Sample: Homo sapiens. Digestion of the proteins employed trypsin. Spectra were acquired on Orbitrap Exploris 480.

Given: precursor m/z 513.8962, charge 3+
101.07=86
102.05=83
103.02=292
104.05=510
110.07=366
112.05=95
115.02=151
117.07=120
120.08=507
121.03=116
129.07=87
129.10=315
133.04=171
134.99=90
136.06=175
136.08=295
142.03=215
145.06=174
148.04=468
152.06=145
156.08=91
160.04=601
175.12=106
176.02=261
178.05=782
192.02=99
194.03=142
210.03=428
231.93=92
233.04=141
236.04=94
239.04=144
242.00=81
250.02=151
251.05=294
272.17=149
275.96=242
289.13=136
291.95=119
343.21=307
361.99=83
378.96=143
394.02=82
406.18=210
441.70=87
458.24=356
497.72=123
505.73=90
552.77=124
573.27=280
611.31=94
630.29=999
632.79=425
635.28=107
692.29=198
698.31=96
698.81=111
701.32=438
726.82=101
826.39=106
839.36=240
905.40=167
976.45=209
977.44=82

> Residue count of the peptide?
15 residues.

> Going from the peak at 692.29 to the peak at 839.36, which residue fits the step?
Spacing 147.07 -> phenylalanine (F), residue mass 147.07.

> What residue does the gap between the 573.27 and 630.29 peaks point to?
Spacing 57.02 -> glycine (G), residue mass 57.02.

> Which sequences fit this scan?
1. SGMC[Carbamidomethyl]KAGFAGDDAPR [almost certain]

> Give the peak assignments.
y1 at 175.12, y2 at 272.17, y3 at 343.21, y4 at 458.24, y5 at 573.27, y6 at 630.29, y7 at 701.32, y9 at 905.40, y10 at 976.45, y11^2 at 552.77, y12^2 at 632.79, y13^2 at 698.31, y14^2 at 726.82, b2 at 145.06, b7 at 692.29, b8 at 839.36, a2 at 117.07, Imm-M at 104.05, Imm-F at 120.08, Imm-C(cam) at 133.04, y13^2 13C at 698.81

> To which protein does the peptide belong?
Actin, cytoplasmic 2 (ACTG1, P63261), residues 14 to 28 (shared; other genes: 5).

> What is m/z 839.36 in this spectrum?
The ion b8 gives the peak at m/z 839.36; it corresponds to the first 8 residues (SGMCKAGF), charge 1+.